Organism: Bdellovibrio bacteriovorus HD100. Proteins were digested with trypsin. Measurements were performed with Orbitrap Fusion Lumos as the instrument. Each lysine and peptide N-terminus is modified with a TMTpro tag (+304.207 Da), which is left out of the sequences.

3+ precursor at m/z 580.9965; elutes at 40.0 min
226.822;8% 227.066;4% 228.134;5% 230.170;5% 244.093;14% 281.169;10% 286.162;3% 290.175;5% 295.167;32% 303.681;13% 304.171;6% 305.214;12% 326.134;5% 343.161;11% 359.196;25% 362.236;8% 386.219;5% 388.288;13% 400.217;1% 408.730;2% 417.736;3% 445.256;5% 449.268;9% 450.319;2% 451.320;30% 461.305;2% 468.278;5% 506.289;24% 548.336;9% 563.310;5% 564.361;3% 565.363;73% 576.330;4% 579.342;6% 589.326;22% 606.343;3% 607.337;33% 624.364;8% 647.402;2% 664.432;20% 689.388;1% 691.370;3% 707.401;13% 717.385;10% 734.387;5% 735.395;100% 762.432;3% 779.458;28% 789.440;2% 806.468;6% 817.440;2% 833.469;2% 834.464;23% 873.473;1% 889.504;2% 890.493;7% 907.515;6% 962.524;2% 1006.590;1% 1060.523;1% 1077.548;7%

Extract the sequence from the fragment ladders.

The neutral mass of the precursor (m/z 580.9965, 3+) is 1739.968 Da.

y ladder (C-terminus first), start = water + proton (19.018):
y1 451.320: +432.302 = K(+304.21)
y2 565.363: +114.043 = N
y3 664.432: +99.069 = V
y4 779.458: +115.026 = D
y5 907.515: +128.057 = Q
y6 1006.590: +99.075 = V
How far from the last y ion to MH+? 734.38 = a gap of unknown composition

For the b series, read from the N-terminus and start from a proton (1.007):
b1 362.236: +361.229 = G with the terminal +304.21
b2 449.268: +87.032 = S
b3 506.289: +57.021 = G
b4 607.337: +101.048 = T
b5 735.395: +128.058 = Q
b6 834.464: +99.069 = V
b7 962.524: +128.060 = Q
b8 1077.548: +115.024 = D
Remainder from the last b ion to MH+ minus water: 645.42 = a gap of unknown composition

The matched peptide is GSGTQVQDVNK, calculated mass 1739.966 Da.

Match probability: 99%
Peak annotations:
451.32: y1
565.36: y2
664.43: y3
779.46: y4
907.52: y5
1006.59: y6
362.24: b1
449.27: b2
506.29: b3
607.34: b4
735.40: b5
834.46: b6
962.52: b7
1077.55: b8
548.34: y2-NH3
647.40: y3-NH3
762.43: y4-NH3
889.50: y5-H2O
890.49: y5-NH3
445.26: y5-H2O²⁺
589.33: b4-H2O
717.39: b5-H2O
817.44: b6-NH3
1060.52: b8-NH3
579.34: a4
707.40: a5
806.47: a6
228.13: internal QV
244.09: internal QD
343.16: internal VQD
305.21: tag ion